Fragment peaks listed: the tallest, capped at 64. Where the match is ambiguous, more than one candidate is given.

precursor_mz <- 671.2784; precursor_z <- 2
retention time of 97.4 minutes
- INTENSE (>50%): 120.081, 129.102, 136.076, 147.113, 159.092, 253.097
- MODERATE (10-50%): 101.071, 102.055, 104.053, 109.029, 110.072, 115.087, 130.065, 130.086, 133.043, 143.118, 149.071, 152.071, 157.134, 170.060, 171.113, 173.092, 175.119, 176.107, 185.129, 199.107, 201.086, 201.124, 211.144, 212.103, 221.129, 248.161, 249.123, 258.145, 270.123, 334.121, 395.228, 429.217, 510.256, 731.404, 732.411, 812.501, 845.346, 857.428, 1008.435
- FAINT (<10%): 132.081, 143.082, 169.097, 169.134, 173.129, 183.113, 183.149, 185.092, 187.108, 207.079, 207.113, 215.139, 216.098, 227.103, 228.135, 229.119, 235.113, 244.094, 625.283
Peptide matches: {"WM(ox)YGYDDFTK": "confident"}
Calculated mass: 1340.5383 Da
Error: +2.9 ppm
Intensity explained: 39%
Backbone bonds with an ion: 6 of 9
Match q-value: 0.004
Protein match: Multicopper oxidase (CELE_F21D5.3, Q19687)
Organism: Caenorhabditis elegans
Stretches of unproven order: W1-M2, Y3-Y5
Assigned peaks: immonium Y at 136.08 | immonium W at 159.09 | immonium F at 120.08 | y1 at 147.11 | y1-H2O at 129.10 | y1-NH3 at 130.09 | immonium M at 104.05 | y8 at 1008.44 | y2 at 248.16 | y3 at 395.23 | y4 at 510.26 | b2 at 334.12 | b2-CH4SO at 270.12 | y5 at 625.28

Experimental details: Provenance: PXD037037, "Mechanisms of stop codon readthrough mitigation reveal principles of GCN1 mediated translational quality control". Organisms in this study: Caenorhabditis elegans and Homo sapiens. The proteins underwent trypsin digestion. The fragmentation method was HCD, and the measurements were made on Q Exactive HF.